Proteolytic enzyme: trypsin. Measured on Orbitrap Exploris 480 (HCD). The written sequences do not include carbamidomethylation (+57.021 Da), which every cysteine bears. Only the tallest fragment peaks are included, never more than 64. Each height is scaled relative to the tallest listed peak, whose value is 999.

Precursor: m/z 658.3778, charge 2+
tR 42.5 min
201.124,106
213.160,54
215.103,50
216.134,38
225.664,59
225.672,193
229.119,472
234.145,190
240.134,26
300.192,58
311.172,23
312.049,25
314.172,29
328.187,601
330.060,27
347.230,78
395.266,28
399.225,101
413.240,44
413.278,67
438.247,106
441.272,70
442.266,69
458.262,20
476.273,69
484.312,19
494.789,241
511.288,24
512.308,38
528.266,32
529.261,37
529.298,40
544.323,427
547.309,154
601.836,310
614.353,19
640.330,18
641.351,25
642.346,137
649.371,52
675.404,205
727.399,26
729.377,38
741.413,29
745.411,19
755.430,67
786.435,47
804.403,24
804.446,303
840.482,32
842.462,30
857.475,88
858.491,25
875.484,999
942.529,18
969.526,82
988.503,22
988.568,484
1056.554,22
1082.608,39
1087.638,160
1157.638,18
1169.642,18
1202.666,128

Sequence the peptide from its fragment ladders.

The precursor ion (m/z 658.3778, charge 2+) has a neutral mass of 1314.741 Da.

Take water plus a proton (19.018) as the start and read the y series from the C-terminus:
y2 234.145: +215.127 = a gap that could be K + S
y3 347.230: +113.085 = L/I
y4 476.273: +129.043 = E
y5 547.309: +71.036 = A
y6 675.404: +128.095 = K
y7 804.446: +129.042 = E
y8 875.484: +71.038 = A
y9 988.568: +113.084 = L/I
y10 1087.638: +99.070 = V
y11 1202.666: +115.028 = D
Final y -> MH+: 113.08 = L/I

The b series is read from the N-terminus and starts from a proton (1.007):
b2 229.119: +228.112 = a gap that could be D + L/I, or E + V, or M + P
b3 328.187: +99.068 = V
b4 441.272: +113.085 = L/I
b5 512.308: +71.036 = A
b6 641.351: +129.043 = E
b8 840.482: +199.131 = a gap that could be A + K
b9 969.526: +129.044 = E
b10 1082.608: +113.082 = L/I
b11 1169.642: +87.034 = S
From the final b ion to the full peptide (MH+, water subtracted): 128.10 = K

The matched sequence, IDVIAEKAELSK, has a theoretical mass of 1314.739 Da. Note that the steps do not separate L from I.

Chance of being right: 99%
Fragment ions:
a(2) 201.124
internal VI 213.160
internal DV 215.103
y(2)-H2O 216.134
b(2) 229.119
y(2) 234.145
a(3) 300.192
internal IAE 314.172
b(3) 328.187
y(3) 347.230
internal DVIA 399.225
internal VIAE 413.240
a(4) 413.278
y(8) 2+ 438.247
b(4) 441.272
internal IAEK 442.266
y(4)-H2O 458.262
y(4) 476.273
a(5) 484.312
y(9) 2+ 494.789
b(5) 512.308
y(5)-H2O 529.298
y(10) 2+ 544.323
y(5) 547.309
y(11) 2+ 601.836
b(6) 641.351
precursor-H2O 2+ 649.371
y(6) 675.404
y(7)-H2O 786.435
y(7) 804.446
b(8) 840.482
y(8)-H2O 857.475
y(8) 875.484
b(9) 969.526
y(9) 988.568
b(10) 1082.608
y(10) 1087.638
b(11) 1169.642
y(11) 1202.666